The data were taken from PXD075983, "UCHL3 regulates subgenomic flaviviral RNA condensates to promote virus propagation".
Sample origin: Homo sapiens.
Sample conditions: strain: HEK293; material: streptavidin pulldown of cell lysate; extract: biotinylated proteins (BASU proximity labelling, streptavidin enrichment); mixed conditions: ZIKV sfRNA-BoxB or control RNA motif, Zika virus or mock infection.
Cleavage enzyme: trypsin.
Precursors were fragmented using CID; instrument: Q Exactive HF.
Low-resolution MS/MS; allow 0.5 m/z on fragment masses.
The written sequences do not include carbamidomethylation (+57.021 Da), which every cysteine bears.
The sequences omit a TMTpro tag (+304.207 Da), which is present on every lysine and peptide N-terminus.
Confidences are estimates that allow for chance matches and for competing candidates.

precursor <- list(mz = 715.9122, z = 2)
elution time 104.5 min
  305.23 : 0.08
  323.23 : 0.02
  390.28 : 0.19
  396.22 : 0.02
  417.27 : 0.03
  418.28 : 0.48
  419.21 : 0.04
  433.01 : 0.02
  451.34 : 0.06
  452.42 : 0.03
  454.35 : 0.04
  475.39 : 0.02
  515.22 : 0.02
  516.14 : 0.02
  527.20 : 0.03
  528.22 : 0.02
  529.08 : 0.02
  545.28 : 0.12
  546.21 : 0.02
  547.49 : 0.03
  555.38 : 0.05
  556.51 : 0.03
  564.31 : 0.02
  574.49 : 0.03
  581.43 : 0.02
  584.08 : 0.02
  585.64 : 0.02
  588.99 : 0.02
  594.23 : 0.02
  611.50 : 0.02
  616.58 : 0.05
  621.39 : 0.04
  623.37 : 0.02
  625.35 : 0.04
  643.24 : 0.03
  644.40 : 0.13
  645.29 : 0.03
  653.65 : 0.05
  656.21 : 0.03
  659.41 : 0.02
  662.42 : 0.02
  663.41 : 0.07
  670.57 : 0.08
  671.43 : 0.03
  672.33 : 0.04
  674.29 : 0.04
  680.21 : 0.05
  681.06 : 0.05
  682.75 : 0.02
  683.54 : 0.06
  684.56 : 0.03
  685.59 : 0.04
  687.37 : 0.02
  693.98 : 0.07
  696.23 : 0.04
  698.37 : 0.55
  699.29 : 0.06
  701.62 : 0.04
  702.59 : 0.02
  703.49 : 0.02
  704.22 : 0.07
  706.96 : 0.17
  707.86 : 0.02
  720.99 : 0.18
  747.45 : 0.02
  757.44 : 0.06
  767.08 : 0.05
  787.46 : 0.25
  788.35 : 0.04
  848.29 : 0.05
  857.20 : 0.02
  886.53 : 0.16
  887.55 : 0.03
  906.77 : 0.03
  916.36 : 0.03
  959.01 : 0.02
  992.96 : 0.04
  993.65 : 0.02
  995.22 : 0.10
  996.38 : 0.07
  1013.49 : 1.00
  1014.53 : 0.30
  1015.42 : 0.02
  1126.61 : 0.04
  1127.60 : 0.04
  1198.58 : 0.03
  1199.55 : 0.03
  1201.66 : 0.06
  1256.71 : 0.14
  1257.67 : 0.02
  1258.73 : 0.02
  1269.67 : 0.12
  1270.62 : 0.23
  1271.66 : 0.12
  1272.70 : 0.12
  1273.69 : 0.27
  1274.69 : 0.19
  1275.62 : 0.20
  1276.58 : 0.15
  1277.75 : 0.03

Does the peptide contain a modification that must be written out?
None.

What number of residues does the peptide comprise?
Residue count: 9.

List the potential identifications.
LPELEQLER
Confidence: near certain

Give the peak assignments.
- a1, 390.28
- y3, 417.27
- b1, 418.28
- b1 13C, 419.21
- y4, 545.28
- y4 13C, 546.21
- b3, 644.40
- b3 13C, 645.29
- y5, 674.29
- precursor-H2O^2+, 706.96
- b4, 757.44
- y6, 787.46
- y6 13C, 788.35
- b5, 886.53
- b5 13C, 887.55
- y7, 916.36
- y8, 1013.49
- b7, 1127.60
- b8, 1256.71
- b8 13C, 1257.67

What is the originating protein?
U3 small nucleolar RNA-associated protein 6 homolog (UTP6, Q9NYH9), residues 13 to 21.

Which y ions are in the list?
y3, y4, y5, y6, y7 and y8.